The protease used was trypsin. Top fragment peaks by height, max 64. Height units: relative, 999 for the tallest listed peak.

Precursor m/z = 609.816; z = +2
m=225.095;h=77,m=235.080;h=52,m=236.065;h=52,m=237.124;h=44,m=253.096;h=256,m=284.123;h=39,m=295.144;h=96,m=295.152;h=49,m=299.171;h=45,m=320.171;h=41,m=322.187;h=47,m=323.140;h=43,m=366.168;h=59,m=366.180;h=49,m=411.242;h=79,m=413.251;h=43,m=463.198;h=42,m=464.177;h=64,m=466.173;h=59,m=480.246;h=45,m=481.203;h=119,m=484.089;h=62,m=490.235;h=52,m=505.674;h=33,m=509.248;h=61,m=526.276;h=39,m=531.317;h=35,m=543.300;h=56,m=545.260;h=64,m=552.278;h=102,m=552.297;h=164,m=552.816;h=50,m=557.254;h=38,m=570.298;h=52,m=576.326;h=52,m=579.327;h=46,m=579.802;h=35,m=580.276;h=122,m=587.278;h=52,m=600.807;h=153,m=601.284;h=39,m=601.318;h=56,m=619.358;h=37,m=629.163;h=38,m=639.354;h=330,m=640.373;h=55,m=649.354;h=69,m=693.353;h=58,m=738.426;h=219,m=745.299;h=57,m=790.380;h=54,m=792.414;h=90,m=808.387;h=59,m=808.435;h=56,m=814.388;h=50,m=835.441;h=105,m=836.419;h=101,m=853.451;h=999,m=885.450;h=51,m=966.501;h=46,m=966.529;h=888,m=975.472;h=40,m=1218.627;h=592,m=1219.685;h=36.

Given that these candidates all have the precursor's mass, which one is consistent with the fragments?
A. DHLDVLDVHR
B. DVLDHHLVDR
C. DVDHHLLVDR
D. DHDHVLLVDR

A, DHLDVLDVHR.

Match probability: 0.99
Fragment annotation:
mz,ion
853.451,y7
966.529,y8
1218.627,precursor
639.354,y5
253.096,b2
738.426,y6
552.297,y9^2+
600.807,precursor-18^2+
580.276,b5
481.203,b4
835.441,y7-18
552.278,a5
836.419,y7-17
411.242,y3
225.095,a2
509.248,y4-17
808.387,b7
693.353,b6
543.300,y9-18^2+
790.380,b7-18
235.080,b2-18
295.152,y2-17
366.180,b3
463.198,b4-18
526.276,y4